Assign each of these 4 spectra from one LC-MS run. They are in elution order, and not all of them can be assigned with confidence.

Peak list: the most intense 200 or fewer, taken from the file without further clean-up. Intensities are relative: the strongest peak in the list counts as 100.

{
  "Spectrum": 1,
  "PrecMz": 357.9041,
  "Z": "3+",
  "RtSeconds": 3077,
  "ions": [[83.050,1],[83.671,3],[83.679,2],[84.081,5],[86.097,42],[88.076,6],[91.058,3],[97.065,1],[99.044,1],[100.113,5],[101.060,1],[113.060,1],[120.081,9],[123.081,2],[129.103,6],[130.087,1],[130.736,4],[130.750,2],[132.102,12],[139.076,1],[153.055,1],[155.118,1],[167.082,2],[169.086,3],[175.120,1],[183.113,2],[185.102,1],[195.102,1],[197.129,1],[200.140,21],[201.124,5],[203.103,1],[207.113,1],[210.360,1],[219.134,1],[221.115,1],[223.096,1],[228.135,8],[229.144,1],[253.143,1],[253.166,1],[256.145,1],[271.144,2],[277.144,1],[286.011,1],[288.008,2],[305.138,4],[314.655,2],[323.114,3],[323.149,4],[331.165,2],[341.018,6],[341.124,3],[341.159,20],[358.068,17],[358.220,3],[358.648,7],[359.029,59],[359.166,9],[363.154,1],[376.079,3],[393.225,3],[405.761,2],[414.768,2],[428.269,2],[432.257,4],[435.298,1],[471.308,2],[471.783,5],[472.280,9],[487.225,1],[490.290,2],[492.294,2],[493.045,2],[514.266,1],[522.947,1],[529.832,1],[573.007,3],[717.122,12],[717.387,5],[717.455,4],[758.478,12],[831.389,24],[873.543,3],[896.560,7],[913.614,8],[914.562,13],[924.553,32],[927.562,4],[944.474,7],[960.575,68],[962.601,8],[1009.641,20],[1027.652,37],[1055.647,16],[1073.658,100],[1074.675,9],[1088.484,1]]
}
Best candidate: not identified

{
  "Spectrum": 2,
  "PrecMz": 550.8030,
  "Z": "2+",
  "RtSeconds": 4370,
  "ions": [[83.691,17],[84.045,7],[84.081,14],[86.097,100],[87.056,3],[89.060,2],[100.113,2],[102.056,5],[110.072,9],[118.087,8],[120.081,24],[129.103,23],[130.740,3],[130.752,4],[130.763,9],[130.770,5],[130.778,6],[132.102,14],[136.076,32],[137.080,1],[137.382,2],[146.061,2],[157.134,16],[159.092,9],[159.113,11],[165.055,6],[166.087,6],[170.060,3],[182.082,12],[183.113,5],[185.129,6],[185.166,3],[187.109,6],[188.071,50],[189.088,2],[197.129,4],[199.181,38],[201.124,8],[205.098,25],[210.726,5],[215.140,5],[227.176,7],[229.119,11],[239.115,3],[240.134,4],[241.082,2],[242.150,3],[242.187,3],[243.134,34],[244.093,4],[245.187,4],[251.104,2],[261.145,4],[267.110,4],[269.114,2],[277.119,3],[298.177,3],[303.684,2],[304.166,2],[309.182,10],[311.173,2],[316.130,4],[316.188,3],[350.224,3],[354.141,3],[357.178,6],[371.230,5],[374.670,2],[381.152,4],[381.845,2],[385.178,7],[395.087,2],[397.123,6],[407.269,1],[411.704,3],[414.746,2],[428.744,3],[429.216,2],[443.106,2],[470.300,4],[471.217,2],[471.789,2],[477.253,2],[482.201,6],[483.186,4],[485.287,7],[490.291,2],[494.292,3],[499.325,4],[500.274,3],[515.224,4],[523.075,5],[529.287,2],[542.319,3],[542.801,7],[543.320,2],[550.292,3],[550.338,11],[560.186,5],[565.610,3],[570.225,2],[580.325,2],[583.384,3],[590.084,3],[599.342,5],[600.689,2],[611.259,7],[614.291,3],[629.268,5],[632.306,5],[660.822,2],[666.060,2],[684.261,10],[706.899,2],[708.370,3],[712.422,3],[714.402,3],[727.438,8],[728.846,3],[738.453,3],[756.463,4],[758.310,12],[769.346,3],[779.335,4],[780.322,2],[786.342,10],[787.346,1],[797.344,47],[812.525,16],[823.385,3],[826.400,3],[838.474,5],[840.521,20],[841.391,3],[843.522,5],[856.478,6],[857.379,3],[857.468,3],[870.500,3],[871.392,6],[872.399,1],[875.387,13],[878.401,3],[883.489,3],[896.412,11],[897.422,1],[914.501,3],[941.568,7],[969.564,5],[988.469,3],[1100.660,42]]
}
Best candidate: no reliable match
A peptide near this m/z would explain some peaks: KEIKEVIEL, 2+, precursor 550.83. Ions: 132.102 y1; 261.145 y2; 371.230 b3; 499.325 b4; 727.438 b6; 840.521 b7; 843.522 y7; 969.564 b8

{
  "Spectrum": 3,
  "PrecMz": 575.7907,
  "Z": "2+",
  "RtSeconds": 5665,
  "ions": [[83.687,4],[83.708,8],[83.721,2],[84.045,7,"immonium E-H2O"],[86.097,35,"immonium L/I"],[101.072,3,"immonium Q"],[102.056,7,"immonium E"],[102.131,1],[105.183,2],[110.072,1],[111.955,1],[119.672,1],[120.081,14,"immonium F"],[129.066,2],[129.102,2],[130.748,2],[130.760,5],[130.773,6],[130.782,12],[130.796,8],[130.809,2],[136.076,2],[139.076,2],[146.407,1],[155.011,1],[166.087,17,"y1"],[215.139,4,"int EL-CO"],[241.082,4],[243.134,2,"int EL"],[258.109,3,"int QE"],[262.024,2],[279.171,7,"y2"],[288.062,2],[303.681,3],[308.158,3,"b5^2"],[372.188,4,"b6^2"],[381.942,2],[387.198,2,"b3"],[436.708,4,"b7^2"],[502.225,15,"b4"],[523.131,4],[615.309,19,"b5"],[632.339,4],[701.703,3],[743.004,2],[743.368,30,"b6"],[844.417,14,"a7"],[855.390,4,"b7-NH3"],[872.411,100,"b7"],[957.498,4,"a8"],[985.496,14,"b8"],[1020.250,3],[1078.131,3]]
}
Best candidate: RETDLQELF [0.90]

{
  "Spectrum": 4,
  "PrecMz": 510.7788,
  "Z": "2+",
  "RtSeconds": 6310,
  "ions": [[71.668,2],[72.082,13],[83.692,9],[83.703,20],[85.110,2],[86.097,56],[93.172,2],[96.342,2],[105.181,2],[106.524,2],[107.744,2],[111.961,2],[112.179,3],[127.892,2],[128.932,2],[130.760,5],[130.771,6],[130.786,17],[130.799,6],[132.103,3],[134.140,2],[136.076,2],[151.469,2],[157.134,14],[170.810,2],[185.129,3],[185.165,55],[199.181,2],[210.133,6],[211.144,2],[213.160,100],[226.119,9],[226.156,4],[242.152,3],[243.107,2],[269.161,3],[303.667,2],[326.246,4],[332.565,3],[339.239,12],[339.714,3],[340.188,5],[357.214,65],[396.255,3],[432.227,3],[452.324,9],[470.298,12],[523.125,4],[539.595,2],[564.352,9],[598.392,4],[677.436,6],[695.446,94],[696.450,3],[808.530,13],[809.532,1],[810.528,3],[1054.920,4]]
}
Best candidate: not identified
A peptide near this m/z would explain some peaks: VLIPKLPQL, 2+, precursor 510.84. Ions: 132.103 y1; 213.160 b2; 326.246 b3; 357.214 y3; 470.298 y4; 598.392 y5; 695.446 y6; 808.530 y7

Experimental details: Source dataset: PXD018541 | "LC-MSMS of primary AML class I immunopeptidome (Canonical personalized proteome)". The sample analysed here came from Homo sapiens. Experimental condition: material: xenograft tumor from NSG mouse; clinical group: acute myeloid leukemia; extract: MHC class I peptides. Digestion enzyme: none used. Spectra from Q Exactive HF.